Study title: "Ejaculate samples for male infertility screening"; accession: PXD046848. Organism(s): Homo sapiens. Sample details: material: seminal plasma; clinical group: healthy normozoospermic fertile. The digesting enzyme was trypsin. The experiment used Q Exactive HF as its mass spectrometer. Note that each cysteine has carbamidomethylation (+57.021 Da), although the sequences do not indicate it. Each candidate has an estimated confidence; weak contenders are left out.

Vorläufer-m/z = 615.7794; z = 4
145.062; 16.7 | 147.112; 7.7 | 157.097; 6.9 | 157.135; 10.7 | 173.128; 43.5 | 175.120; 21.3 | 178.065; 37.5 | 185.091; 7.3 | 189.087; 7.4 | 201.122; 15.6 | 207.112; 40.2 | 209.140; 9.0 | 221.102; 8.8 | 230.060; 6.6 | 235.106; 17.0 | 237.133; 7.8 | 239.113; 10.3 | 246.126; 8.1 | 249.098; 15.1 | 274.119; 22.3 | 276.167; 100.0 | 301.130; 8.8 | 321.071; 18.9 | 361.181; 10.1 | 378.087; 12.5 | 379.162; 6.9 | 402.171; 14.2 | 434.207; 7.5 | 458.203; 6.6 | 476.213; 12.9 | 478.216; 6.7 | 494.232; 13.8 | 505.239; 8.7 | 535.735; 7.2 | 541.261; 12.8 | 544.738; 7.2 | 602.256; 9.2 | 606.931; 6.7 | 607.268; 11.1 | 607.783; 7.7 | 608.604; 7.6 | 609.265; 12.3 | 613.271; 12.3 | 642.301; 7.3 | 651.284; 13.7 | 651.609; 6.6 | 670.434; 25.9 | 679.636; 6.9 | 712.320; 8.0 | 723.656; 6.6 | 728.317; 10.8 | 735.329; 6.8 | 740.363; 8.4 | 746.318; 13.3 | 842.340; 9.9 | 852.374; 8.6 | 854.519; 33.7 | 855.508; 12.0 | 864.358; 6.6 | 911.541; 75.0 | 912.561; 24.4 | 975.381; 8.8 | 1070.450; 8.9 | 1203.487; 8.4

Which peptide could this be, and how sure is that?
GSFSIQHTYHVDINDHDW[+31.9898]TR
Assignment confidence: 90%
Not ruled out: none

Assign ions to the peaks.
y2 (276.167), b3-H2O (274.119), y1 (175.120), b2 (145.062), y3 (494.232), y5 (746.318), y4 (609.265), y5-H2O (728.317), y9^2+ (602.256), y8-H2O (1070.450), y7 (975.381), y13^2+ (852.374), y9 (1203.487), y8-H2O^2+ (535.735), y8^2+ (544.738), b4 (379.162), y17^3+ (723.656)